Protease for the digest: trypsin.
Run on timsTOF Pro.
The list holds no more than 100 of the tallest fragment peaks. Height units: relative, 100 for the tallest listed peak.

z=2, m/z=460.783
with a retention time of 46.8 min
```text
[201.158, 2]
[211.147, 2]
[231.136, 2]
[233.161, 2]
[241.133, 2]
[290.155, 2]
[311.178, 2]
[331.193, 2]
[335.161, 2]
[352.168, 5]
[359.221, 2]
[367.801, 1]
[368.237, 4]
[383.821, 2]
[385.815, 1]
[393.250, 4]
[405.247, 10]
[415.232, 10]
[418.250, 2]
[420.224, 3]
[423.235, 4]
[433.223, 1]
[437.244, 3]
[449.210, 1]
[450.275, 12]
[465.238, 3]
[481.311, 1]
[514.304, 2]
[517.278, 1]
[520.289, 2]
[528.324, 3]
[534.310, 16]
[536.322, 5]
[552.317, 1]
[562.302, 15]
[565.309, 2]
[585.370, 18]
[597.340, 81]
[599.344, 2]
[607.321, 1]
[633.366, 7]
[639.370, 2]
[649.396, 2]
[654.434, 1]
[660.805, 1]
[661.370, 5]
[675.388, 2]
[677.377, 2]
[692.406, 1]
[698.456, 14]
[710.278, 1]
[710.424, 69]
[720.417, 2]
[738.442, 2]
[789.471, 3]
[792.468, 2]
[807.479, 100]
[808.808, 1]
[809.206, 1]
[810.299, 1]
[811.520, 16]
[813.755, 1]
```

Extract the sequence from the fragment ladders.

Taking the precursor at m/z 460.783 with its charge of 2+, we get a neutral mass of 919.551 Da.

Here is the y series, read from the C-terminus and starting from water plus a proton (19.018):
y(n) 393.250: +374.232 = a gap that this step does not resolve
y(n) 450.275: +57.025 = G
y(n) 597.340: +147.065 = F
y(n) 710.424: +113.084 = L/I
y(n) 807.479: +97.055 = P
The gap from the last y ion to the whole peptide (MH+) is 113.08, which corresponds to L/I

b series, read from the N-terminus, beginning at a proton (1.007):
b2 211.147: +210.140 = perhaps L/I + P (order unknown)
b(n) 528.324: +317.177 = a gap that this step does not resolve
b(n) 675.388: +147.064 = F
Last b -> MH+ - H2O (whole peptide): 227.16 = perhaps K + V (order unknown)

These steps get as far as LPLFGF[227.16], leaving the gaps open. L stands for leucine or isoleucine, which have the same mass.

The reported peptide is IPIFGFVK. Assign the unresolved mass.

227.16 Da is VK, whose residues add up to 227.163.
The peptide's calculated mass is 919.553 Da.

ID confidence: 0.99
Explained peaks: {"211.15": "b2", "352.17": "int(FGF)", "393.25": "y3", "415.23": "int(PIFG)", "450.28": "y4", "528.32": "b5", "562.30": "int(PIFGF)", "597.34": "y5", "661.37": "int(PIFGFV)", "675.39": "b6", "710.42": "y6", "807.48": "y7"}